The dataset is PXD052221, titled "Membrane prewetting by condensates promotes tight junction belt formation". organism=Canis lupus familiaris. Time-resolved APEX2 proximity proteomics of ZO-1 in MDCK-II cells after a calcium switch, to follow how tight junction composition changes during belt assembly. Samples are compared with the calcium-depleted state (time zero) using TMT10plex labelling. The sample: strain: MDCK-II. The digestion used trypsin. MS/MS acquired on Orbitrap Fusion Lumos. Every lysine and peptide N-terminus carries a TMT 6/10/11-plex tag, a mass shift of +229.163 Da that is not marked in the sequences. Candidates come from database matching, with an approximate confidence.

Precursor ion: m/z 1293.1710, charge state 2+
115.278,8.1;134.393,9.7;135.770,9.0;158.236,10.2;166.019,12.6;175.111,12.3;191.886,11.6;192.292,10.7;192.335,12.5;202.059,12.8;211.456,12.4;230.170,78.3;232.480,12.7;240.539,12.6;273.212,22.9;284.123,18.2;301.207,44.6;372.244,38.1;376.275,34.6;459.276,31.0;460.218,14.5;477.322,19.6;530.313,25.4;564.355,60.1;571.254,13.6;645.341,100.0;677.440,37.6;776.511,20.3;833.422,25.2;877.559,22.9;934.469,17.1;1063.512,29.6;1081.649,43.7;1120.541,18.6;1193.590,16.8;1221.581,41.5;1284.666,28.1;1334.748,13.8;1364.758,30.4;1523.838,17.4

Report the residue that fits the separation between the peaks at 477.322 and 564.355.
A difference of 87.033 is observed; it matches serine (S), residue mass 87.032.

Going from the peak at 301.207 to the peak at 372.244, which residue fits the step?
They sit 71.037 apart, and that matches alanine (A) (residue mass 71.037).

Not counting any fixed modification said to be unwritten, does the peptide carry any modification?
No reportable modification.

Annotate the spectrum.
376.275	y1
477.322	y2
564.355	y3
677.440	y4
776.511	y5
877.559	y6
1081.649	y8
1364.758	y11
301.207	b1
372.244	b2
459.276	b3
530.313	b4
645.341	b5
833.422	b7
934.469	b8
1063.512	b9
1120.541	b10
1221.581	b11
273.212	a1
1193.590	a11
1284.666	p-NH3^2+
284.123	PAD internal
230.170	intact tag

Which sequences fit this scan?
AASADSTTEGTPADGFTVLSTK
Chance of being right: 0.99

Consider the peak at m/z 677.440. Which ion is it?
Peak m/z 677.440 -> y4: the last 4 residues (LSTK), charge 1+.

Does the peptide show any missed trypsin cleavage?
No missed cleavages.